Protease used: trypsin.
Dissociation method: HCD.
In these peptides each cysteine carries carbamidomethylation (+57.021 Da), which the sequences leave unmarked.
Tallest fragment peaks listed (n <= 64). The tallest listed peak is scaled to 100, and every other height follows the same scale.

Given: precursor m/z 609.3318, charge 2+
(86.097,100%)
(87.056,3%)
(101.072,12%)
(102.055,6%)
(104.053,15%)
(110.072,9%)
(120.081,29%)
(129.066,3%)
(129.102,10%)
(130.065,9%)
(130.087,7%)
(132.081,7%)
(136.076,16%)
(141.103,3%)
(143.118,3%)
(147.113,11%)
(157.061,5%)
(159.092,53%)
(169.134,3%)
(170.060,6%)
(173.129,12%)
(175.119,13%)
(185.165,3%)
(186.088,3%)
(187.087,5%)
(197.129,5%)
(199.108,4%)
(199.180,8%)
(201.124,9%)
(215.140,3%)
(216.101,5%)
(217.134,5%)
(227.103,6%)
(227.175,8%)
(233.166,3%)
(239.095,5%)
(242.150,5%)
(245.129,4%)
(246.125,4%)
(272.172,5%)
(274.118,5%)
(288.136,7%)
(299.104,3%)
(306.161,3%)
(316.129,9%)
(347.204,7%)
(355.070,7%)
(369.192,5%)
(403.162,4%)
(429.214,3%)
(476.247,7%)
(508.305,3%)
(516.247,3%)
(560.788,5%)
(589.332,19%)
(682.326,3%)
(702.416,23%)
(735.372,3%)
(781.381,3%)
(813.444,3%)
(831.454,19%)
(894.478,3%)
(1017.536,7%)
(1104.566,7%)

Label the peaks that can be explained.
  86.097 imm L/I
  102.055 imm E
  159.092 imm W
  173.129 a2
  175.119 y1
  199.180 IL-CO internal
  201.124 b2
  227.175 IL internal
  246.125 SW-CO internal
  274.118 SW internal
  288.136 WE-CO internal
  316.129 WE internal
  347.204 y3
  369.192 b3-H2O
  403.162 SWE internal
  429.214 WEI internal
  476.247 y4
  516.247 b4
  589.332 y5
  702.416 y6
  813.444 y7-H2O
  831.454 y7
  1017.536 y8
  1104.566 y9

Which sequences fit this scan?
1. LSWEILETAR: 99%

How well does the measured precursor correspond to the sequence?
Expected m/z 609.3299; deviation +3.2 ppm.

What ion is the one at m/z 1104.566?
The peak at m/z 1104.566 is assigned to y9, which represents the last 9 residues (SWEILETAR), charge 1+.

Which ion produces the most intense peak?
m/z 86.097 represents imm L/I, namely the immonium ion of leucine or isoleucine.

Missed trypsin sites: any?
No missed cleavages.